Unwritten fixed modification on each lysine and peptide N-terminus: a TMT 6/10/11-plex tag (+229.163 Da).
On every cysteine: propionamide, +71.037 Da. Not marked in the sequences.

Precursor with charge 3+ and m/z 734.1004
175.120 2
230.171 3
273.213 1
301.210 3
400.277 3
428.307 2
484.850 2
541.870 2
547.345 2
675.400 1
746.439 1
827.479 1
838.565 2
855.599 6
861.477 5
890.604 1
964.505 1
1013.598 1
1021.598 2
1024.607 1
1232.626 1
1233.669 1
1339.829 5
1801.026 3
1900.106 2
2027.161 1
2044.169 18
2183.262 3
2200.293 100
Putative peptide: AVFQAN(+0.98)QENLPILKR
Chance of being right: 99%
Modifications: deamidation on N6
Molecular formula: C94[13C]8H168N24[15N]2O27
Bond coverage: 10 of 14
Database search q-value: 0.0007
From protein: Sodium/potassium-transporting ATPase subunit alpha-1 (Atp1a1, Q8VDN2)
Taxon: Mus musculus
Ions assigned: 175.12 is y1, 230.17 is intact tag, 273.21 is a1, 301.21 is b1, 400.28 is b2, 428.31 is y5(2+), 484.85 is y6(2+), 541.87 is y7(2+), 547.35 is b3, 675.40 is b4, 746.44 is b5, 827.48 is y12(2+), 838.57 is y5-NH3, 855.60 is y5, 861.48 is b6, 1013.60 is b14(2+), 1232.63 is b9, 1339.83 is y9, 1801.03 is y13, 1900.11 is y14, 2200.29 is p

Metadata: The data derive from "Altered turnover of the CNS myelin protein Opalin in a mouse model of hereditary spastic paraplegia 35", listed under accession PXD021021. Organism: Mus musculus. Sample conditions: material: brain myelin; mixed conditions: wild type and FA2H knockout at 6, 13 and 17 months. Proteins were subjected to digestion with trypsin. Spectrometer: LTQ Orbitrap Velos. Peaks come from MaxQuant's processed lists, in which most multiply charged fragments are given as 1+.